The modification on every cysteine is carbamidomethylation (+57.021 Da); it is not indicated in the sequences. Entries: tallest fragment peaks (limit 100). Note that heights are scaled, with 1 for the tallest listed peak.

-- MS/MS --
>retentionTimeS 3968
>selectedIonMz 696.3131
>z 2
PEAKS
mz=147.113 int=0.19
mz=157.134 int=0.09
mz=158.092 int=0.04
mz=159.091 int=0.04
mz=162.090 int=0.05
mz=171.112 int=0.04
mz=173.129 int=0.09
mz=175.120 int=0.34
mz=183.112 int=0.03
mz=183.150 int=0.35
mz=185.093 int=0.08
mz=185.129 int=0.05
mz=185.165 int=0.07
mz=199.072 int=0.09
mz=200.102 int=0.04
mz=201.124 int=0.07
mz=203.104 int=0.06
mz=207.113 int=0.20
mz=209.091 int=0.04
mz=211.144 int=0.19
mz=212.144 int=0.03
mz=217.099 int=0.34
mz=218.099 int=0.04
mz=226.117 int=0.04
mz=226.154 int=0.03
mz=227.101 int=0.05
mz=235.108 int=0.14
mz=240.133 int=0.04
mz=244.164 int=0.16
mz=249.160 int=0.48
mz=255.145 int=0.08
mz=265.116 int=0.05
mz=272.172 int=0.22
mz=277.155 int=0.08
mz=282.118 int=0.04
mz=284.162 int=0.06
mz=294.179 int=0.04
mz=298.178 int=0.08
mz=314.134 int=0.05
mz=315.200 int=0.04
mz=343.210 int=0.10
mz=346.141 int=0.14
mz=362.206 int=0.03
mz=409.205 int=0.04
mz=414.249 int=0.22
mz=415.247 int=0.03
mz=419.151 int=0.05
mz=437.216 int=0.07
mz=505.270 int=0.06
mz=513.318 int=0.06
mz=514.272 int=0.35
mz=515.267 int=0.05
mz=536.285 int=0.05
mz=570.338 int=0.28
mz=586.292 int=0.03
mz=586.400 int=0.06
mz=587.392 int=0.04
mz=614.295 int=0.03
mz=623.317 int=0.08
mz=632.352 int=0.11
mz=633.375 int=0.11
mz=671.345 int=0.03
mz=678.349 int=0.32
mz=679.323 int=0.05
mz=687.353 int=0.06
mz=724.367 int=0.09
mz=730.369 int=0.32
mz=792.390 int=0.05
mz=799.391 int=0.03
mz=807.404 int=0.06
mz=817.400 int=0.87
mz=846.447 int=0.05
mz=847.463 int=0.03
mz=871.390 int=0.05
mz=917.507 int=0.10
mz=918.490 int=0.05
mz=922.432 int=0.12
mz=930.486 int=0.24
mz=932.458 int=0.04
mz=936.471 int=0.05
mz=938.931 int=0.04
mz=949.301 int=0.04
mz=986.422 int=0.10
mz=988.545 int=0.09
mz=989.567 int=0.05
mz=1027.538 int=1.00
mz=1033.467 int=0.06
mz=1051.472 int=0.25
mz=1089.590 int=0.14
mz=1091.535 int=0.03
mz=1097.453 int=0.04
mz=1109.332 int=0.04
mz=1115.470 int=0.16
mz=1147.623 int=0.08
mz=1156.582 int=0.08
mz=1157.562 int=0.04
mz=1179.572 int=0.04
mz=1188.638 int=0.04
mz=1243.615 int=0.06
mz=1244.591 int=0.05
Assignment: YIEDM(+15.99)TSVFDR
Chance of being right: 0.90
PTMs: oxidation on M5; Chemical formula: C60H90N14O22S; Precursor mass error: +3.0 ppm; Share of listed intensity explained: 18%; Backbone bonds with an ion: 7 of 10; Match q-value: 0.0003
Fragment matches: a2 = 249.16, y1 = 175.12, y9-CH4SO = 1051.47, y9 = 1115.47, y8-CH4SO = 922.43, y8 = 986.42, y6 = 724.37, y5 = 623.32, b2 = 277.16, y3 = 437.22, y7-CH4SO = 807.40, y4 = 536.29, y1-NH3 = 158.09, y9-H2O = 1097.45

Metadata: Source species: Bombyx mori. Conditions of this sample: material: whole animal; time: pupa, day 3 post-pupation; stage: pupa. Proteolysis: trypsin. Instrument: Orbitrap Exploris 480; fragmentation: HCD.